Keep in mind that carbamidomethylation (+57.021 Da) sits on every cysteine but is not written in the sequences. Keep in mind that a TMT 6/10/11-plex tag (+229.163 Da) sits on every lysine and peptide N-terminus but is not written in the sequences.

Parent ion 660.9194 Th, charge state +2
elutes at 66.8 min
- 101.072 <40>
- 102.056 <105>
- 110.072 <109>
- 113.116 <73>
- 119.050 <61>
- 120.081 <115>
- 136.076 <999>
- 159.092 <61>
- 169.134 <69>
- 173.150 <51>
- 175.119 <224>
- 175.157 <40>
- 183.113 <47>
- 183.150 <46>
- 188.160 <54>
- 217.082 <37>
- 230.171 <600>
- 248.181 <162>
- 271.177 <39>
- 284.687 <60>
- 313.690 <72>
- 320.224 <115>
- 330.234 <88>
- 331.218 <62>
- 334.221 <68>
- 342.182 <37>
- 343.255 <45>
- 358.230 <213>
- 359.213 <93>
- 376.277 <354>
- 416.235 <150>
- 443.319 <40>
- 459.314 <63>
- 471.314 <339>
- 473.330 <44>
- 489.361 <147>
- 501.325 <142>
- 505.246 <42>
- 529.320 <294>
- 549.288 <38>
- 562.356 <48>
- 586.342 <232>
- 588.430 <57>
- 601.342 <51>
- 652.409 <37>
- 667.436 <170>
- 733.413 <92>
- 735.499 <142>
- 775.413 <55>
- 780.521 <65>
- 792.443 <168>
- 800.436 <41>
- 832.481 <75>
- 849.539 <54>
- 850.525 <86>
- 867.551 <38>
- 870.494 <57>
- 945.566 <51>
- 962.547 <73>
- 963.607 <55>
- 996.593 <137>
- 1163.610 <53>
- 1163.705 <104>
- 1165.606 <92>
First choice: QIDFVLK - secure
Mods: only the fixed ones | Monoisotopic mass: 1319.8219 Da | Backbone bonds with an ion: 6 of 6 | Protein: Src kinase-associated phosphoprotein 2 (SKAP2, I3J4C6) | Precursor neutral mass: 1319.824 Da | Residues the ladder does not order: none
Peaks accounted for:
101.07 → Q immonium
120.08 → F immonium
230.17 → whole tag
330.23 → a1
358.23 → b1
376.28 → y1
443.32 → a2
471.31 → b2
489.36 → y2
586.34 → b3
588.43 → y3
652.41 → prec-NH3++
733.41 → b4
735.50 → y4
832.48 → b5
850.53 → y5
945.57 → b6
963.61 → y6

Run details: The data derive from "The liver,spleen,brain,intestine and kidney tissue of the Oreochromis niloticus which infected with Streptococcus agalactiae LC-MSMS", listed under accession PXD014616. Sampled organism(s): Oreochromis niloticus niloticus. The sample: fraction: 5. The enzyme used for digestion was trypsin. MS/MS on Q Exactive, fragmentation by HCD.